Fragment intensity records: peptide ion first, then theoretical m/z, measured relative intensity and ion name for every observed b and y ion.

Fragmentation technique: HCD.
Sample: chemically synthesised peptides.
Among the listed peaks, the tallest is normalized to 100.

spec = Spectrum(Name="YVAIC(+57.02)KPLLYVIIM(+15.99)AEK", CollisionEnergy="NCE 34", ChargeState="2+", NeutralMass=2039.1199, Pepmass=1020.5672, masses=np.array([147.113,263.139,334.176,347.193,447.260,607.312,660.873,720.396,982.528,1058.607,1221.670,1305.749,1320.738,1433.823]), heights=np.array([18,76,100,11,9,14,8,10,9,10,9,33,9,7]), assignment=["y1","b2","b3","y3","b4","y5","b11++","y6","y8","b9","b10","y11","b11","b12"])

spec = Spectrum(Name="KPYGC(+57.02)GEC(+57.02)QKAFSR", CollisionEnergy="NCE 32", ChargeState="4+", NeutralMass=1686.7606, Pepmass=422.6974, masses=np.array([175.119,226.155,262.151,389.218,409.219,446.240,448.724,480.257,513.245,541.756,608.352,621.771,663.292,736.410,896.441]), heights=np.array([69,58,30,30,68,52,76,100,12,89,62,11,13,24,12]), assignment=["y1","b2","y2","b3","y3","b4","y7++","y4","y8++","y9++","y5","y10++","b6","y6","y7"])

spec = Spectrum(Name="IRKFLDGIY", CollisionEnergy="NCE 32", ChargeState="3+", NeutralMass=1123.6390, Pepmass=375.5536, masses=np.array([182.081,270.192,387.237,398.287,415.748,545.356,658.440,773.467,830.488]), heights=np.array([100,10,3,7,6,14,24,25,53]), assignment=["y1","b2","b6++","b3","b7++","b4","b5","b6","b7"])